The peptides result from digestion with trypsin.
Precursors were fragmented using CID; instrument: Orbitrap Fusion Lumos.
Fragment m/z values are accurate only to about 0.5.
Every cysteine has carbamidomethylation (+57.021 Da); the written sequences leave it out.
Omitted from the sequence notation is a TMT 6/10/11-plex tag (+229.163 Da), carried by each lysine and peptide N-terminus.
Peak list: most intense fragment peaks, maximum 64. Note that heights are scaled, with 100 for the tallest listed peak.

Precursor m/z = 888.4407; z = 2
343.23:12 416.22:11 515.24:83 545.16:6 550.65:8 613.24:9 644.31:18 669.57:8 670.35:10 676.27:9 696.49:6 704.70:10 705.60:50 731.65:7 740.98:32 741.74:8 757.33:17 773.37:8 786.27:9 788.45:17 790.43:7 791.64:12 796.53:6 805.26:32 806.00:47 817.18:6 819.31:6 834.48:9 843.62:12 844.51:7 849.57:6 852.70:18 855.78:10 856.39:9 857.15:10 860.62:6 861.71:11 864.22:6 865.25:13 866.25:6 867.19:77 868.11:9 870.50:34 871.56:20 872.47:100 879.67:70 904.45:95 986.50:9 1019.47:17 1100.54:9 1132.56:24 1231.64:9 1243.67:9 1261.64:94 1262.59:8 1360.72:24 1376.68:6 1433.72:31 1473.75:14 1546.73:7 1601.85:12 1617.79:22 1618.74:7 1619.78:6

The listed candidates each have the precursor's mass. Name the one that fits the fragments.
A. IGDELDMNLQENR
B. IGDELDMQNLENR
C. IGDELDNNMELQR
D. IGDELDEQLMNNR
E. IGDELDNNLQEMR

C, i.e. IGDELDNNMELQR. Matched b and y ion counts: 13 for A, 13 for B, 21 for C, 12 for D and 16 for E.

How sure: 99%
Interpreted peaks:
416.22	y3+
676.27	y5+
790.43	y6+
904.45	y7+
1019.47	y8+
1132.56	y9+
1261.64	y10+
1376.68	y11+
1433.72	y12+
343.23	b1+
515.24	b3+
644.31	b4+
757.33	b5+
872.47	b6+
986.50	b7+
1100.54	b8+
1231.64	b9+
1360.72	b10+
1473.75	b11+
1601.85	b12+
773.37	y6-NH3+
1243.67	y10-H2O+
879.67	parent-H2O++
1262.59	y10+ isotope